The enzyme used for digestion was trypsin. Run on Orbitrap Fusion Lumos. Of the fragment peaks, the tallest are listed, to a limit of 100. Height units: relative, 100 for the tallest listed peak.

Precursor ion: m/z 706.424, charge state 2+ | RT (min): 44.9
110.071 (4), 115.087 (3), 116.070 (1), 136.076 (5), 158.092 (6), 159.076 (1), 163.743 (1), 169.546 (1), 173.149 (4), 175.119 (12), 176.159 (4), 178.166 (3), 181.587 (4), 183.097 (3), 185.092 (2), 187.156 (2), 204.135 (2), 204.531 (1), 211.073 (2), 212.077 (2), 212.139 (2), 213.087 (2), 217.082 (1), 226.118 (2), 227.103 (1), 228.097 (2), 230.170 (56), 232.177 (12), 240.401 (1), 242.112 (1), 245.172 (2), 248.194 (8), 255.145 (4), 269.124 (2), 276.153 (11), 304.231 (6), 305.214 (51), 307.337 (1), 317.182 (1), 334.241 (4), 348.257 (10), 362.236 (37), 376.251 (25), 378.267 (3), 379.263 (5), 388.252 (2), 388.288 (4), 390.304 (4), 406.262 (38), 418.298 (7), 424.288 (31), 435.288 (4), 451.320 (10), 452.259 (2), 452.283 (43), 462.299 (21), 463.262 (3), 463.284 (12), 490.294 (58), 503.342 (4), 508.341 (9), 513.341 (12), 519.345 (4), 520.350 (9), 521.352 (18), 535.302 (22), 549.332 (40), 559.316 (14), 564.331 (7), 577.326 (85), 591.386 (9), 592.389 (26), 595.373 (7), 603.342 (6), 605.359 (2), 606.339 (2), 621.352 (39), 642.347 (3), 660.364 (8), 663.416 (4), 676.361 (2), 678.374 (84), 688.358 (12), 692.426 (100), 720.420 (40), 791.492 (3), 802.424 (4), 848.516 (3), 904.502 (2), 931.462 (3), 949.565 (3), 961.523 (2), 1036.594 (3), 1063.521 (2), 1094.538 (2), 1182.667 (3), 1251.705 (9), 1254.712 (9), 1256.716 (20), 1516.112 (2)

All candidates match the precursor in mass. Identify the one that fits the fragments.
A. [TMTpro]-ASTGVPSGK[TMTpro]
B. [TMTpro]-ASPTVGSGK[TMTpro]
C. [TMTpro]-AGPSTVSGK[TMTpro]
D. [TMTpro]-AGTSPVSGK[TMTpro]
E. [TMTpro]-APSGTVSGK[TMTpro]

A fits best. In terms of matched b and y ions, the counts are 15 for A, 9 for B, 8 for C, 10 for D and 7 for E.

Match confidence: very strong, 99%
Peak identities: {"y1+": 451.320, "y2+": 508.341, "y3+": 595.373, "y4+": 692.426, "y5+": 791.492, "y6+": 848.516, "y7+": 949.565, "y8+": 1036.594, "b1+": 376.251, "b2+": 463.284, "b3+": 564.331, "b4+": 621.352, "b5+": 720.420, "b7+": 904.502, "b8+": 961.523, "b4-H2O+": 603.342, "a1+": 348.257, "a2+": 435.288, "PSG internal": 242.112, "whole tag": 305.214}